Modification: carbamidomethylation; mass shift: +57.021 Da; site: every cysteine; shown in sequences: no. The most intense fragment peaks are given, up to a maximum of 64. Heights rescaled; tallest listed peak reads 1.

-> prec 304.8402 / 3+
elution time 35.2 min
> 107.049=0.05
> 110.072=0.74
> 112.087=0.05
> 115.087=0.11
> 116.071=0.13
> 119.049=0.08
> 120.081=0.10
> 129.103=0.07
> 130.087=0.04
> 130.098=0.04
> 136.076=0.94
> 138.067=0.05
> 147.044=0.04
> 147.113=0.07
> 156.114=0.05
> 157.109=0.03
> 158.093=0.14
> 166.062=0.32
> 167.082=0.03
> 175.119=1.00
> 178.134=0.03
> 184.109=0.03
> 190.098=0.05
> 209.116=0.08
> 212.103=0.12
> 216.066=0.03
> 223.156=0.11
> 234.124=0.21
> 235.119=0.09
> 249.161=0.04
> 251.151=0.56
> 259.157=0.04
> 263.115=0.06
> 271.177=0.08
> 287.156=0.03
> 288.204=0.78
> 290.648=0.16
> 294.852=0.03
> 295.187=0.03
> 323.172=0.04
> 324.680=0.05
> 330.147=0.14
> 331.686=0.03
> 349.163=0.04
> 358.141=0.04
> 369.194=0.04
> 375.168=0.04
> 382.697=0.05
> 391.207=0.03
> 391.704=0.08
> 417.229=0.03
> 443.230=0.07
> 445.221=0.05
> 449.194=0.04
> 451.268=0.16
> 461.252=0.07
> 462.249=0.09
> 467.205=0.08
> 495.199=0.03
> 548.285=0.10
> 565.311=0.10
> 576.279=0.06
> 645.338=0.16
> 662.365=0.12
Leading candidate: IHPNYLR - 99%
Modifications: none; Elemental formula: C42H65N13O10; Monoisotopic mass: 911.4977 Da; Share of listed intensity explained: 68%; Order not fixed by the main ion series: I1-H2
Peak annotations: 175.119 -> y(1) | 288.204 -> y(2) | 451.268 -> y(3) | 565.311 -> y(4) | 662.365 -> y(5) | 331.686 -> y(5)++ | 251.151 -> b(2) | 462.249 -> b(4) | 157.109 -> y(1)-H2O | 158.093 -> y(1)-NH3 | 271.177 -> y(2)-NH3 | 548.285 -> y(4)-NH3 | 645.338 -> y(5)-NH3 | 323.172 -> y(5)-NH3++ | 391.704 -> y(6)-NH3++ | 445.221 -> b(4)-NH3 | 223.156 -> a(2) | 184.109 -> PN-CO internal | 212.103 -> PN internal | 235.119 -> HP internal | 349.163 -> HPN internal | 375.168 -> PNY internal | 110.072 -> immonium H | 112.087 -> immonium R-NH3 | 136.076 -> immonium Y

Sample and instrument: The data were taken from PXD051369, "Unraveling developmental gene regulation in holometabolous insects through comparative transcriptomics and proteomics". Sample from Bombyx mori. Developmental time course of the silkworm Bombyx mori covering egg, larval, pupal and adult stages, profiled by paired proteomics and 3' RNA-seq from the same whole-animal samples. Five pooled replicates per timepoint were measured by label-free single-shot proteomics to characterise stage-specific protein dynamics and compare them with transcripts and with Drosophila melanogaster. The proteins had been digested by trypsin. Instrument used: Orbitrap Exploris 480. Fragmentation used: HCD.